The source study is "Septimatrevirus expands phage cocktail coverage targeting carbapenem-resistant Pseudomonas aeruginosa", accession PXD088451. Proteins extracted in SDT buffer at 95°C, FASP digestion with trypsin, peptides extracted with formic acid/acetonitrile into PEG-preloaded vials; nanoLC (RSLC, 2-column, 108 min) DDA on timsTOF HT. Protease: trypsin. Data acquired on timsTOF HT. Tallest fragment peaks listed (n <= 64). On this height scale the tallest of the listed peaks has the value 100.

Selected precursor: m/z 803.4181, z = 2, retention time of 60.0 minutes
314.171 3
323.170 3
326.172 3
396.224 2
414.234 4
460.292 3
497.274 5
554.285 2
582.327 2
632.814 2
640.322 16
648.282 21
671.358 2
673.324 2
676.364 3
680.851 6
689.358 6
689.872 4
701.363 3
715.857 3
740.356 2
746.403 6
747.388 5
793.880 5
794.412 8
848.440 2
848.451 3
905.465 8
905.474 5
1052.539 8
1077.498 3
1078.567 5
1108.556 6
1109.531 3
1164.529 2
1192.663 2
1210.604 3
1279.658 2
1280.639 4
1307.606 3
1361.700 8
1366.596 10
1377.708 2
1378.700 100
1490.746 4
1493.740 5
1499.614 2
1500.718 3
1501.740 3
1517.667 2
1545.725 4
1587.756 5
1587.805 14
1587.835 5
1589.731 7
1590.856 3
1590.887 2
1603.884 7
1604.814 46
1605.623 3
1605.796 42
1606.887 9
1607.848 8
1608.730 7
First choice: LNPATGFGTATN[+0.9840]ATLR
Chance of being right: 0.95
Modifications: deamidation on N12 | Formula: C69H112N20O24 | Precursor error: +3.6 ppm | Matched intensity: 34% | Residues the ladder does not order: L1-N2, P3-A4, T11-N12, A13-R16
Marked peaks:
396.22: b4
460.29: y4
497.27: b5
554.29: b6
632.81: y13-NH3^2
676.36: y6
680.85: y14-H2O^2
701.36: b7
747.39: y7
794.41: p-H2O^2
848.45: y8
905.47: y9
1052.54: y10
1210.60: y12
1378.70: y14